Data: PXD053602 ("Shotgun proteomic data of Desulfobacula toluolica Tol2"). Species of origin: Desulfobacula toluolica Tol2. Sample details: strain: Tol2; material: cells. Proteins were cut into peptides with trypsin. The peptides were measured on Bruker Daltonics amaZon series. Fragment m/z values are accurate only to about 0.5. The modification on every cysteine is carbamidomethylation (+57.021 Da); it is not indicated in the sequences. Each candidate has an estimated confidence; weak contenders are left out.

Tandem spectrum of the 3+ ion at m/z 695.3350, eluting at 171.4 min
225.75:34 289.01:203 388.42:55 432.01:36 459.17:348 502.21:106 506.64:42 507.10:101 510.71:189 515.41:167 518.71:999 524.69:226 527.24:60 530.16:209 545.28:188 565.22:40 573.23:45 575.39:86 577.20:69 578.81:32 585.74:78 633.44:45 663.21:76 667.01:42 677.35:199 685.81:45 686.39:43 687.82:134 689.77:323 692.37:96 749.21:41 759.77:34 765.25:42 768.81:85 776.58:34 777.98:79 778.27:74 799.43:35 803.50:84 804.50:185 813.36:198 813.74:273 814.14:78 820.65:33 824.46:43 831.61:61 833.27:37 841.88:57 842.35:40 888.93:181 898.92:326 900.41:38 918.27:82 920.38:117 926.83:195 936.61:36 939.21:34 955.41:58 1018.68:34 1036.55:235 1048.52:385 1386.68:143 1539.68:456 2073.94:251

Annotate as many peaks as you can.
289.01 y3 +GGR; 459.17 y5 +GL; 530.16 y6 +A; 677.35 y7 +F; 824.46 y8 +F; 1036.55 y10 +PD; 518.71 y10++; 575.39 y11++ +I; 1539.68 y14 +FQD; 545.28 b5; 692.37 b6 +F; 1048.52 b9 +QDI; 524.69 b9++; 573.23 b10++ +P; 777.98 b13++ +DFF; 813.74 b14++ +A; 841.88 b15++ +G; 898.92 b16++ +L; 926.83 b17++ +G; 955.41 b18++ +G; 687.82 y13-H2O++; 527.24 b5-H2O; 803.50 b7-NH3; 768.81 b13-H2O++; 804.50 b14-H2O++

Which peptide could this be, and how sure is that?
DKTTVFQDIPDFFAGLGGR (confidence 99%)

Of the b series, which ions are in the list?
b5, b6, b9, b10, b13, b14, b15, b16, b17 and b18.

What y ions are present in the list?
y3, y5, y6, y7, y8, y10, y11 and y14.